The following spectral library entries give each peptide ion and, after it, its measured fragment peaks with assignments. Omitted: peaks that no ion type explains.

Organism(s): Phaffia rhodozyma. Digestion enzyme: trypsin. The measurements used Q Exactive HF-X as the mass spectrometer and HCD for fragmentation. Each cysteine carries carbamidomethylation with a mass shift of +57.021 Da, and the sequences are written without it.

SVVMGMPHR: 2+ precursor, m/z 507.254
1) 110.0715,16 immonium H
2) 159.1128,100 a2
3) 175.1189,39 y1
4) 187.1077,85 b2
5) 286.1761,28 b3
6) 288.1372,9 internal VMG
7) 392.2039,10 y3-NH3
8) 409.2305,43 y3
9) 540.2720,8 y4
10) 597.2925,85 y5
11) 728.3328,86 y6
12) 827.4013,64 y7
Probability: 0.99

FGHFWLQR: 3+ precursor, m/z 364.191
1) 110.0715,18 immonium H
2) 120.0809,100 immonium F
3) 159.0914,15 immonium W
4) 167.0925,10 internal GH-CO
5) 175.1190,20 y1
6) 195.0875,40 internal GH
7) 242.1496,3 internal LQ
8) 285.1342,3 internal HF
9) 286.1508,11 y2-NH3
10) 303.1771,31 y2
11) 334.1543,3 internal FW
12) 342.1552,23 b3
13) 416.2609,26 y3
14) 443.7378,3 y6 2+
15) 461.2278,2 a4
16) 472.2483,9 y7 2+
17) 489.2234,3 b4
18) 528.2354,3 internal GHFW
19) 602.3398,20 y4
20) 675.3025,3 b5
21) 749.4087,26 y5
Probability: 0.99

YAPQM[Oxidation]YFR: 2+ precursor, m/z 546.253
1) 120.0809,15 immonium F
2) 136.0756,81 immonium Y
3) 175.1189,40 y1
4) 207.1128,52 a2
5) 235.1072,15 b2
6) 397.2025,29 y6-CH4SO 2+
7) 429.2019,100 y6 2+
8) 568.2901,16 y4-CH4SO
9) 632.2853,19 y4
10) 696.3467,13 y5-CH4SO
11) 760.3416,24 y5
12) 793.3979,43 y6-CH4SO
13) 857.3948,28 y6
Probability: 0.99

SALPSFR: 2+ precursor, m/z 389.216
1) 120.0808,100 immonium F
2) 131.0815,12 a2
3) 159.0763,16 b2
4) 175.1187,11 y1
5) 185.0918,4 internal PS
6) 244.1651,14 a3
7) 253.6393,16 y4 2+
8) 409.2185,8 y3
9) 489.2430,4 y4-NH3
10) 506.2717,57 y4
11) 619.3547,7 y5
Probability: 0.90